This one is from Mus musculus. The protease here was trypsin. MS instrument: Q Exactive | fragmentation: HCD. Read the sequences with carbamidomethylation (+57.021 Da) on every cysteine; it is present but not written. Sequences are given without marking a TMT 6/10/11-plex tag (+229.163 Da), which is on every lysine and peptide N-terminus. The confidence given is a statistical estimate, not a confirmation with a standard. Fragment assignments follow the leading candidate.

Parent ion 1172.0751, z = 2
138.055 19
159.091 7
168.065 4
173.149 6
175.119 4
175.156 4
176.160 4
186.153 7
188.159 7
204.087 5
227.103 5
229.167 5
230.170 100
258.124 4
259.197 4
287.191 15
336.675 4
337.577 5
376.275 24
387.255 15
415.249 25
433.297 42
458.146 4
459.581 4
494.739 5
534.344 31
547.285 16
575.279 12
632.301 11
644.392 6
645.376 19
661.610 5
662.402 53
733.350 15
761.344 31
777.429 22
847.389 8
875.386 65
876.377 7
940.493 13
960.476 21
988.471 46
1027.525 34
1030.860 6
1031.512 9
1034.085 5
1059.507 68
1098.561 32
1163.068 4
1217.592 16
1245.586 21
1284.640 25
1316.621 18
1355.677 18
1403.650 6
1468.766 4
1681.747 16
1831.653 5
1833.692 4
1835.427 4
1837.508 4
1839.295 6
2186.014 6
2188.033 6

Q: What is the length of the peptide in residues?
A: Number of residues: 17.

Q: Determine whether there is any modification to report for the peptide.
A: Negative.

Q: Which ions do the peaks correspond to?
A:
ion	m/z
imm W	159.091
tag ion	230.170
int(AW)	258.124
a1	259.197
b1	287.191
y1	376.275
a2	387.255
b2	415.249
y2	433.297
y3	534.344
a3	547.285
b3	575.279
b4	632.301
y4-H2O	644.392
y4-NH3	645.376
y4	662.402
a5	733.350
b5	761.344
y5	777.429
a6	847.389
b6	875.386
y6	940.493
a7	960.476
b7	988.471
y7	1027.525
a8	1031.512
b8	1059.507
y8	1098.561
p-H2O^2	1163.068
a9	1217.592
b9	1245.586
y9	1284.640
b10	1316.621
y10	1355.677
b11	1403.650
y11	1468.766
b13	1681.747

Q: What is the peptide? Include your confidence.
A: GQCGENLAWASYDQTGK
Confidence: very high, 99%

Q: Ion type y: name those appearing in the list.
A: y1, y2, y3, y4, y5, y6, y7, y8, y9, y10 and y11.

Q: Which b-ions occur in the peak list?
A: b1, b2, b3, b4, b5, b6, b7, b8, b9, b10, b11 and b13.